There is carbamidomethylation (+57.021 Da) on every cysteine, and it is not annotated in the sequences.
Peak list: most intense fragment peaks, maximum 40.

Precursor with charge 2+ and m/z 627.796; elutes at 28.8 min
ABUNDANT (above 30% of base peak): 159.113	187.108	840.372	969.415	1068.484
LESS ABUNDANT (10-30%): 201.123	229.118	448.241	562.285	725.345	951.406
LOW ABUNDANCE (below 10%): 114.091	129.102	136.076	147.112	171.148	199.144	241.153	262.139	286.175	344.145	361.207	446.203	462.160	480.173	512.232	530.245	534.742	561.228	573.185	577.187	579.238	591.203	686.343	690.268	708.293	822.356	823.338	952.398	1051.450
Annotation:
* 129.102 = y1-H2O
* 136.076 = Imm-Y
* 147.112 = y1
* 159.113 = a2
* 171.148 = internal VV-CO
* 187.108 = b2
* 199.144 = internal VV
* 201.123 = internal VE-CO
* 229.118 = internal VE
* 262.139 = y2
* 286.175 = b3
* 344.145 = internal VED
* 361.207 = y3
* 448.241 = y4
* 480.173 = internal DYNS
* 512.232 = b5-H2O
* 530.245 = b5
* 534.742 = y9^2
* 562.285 = y5
* 725.345 = y6
* 822.356 = y7-H2O
* 823.338 = y7-NH3
* 840.372 = y7
* 951.406 = y8-H2O
* 969.415 = y8
* 1051.450 = y9-NH3
* 1068.484 = y9
Leading candidate: SVVEDYNSVDK
Assignment confidence: 0.99
Modified residues: none; Molecular formula: C53H83N13O22; Calculated mass: 1253.5776 Da; Stretches of unproven order: S1-V2

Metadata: Sample from Homo sapiens. Frag. method: HCD.